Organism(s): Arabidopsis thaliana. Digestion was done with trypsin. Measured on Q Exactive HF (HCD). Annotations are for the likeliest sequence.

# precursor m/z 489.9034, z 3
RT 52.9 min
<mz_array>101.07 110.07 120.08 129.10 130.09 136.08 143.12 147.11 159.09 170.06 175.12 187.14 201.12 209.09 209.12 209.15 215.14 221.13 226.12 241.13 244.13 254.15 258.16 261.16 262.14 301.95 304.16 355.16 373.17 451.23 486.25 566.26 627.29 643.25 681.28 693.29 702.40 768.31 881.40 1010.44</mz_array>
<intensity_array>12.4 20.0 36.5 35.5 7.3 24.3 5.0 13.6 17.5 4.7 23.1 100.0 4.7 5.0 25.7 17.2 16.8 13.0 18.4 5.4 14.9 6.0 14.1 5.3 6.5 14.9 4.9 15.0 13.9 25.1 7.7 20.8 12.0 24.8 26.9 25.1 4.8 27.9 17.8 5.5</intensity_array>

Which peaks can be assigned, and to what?
175.12 (y1 +R), 304.16 (y2 +E), 451.23 (y3 +F), 226.12 (y3(2+)), 566.26 (y4 +D), 681.28 (y5 +N(+0.98)), 768.31 (y6 +S), 881.40 (y7 +L), 1010.44 (y8 +E), 627.29 (y10(2+) +DK), 215.14 (b2 +TL), 187.14 (a2), 201.12 (internal LS), 244.13 (internal DK), 355.16 (internal DKE-H2O), 373.17 (internal DKE), 486.25 (internal LDKE), 120.08 (imm(F))

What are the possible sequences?
* TLDKELSN(+0.98)DFER [0.99]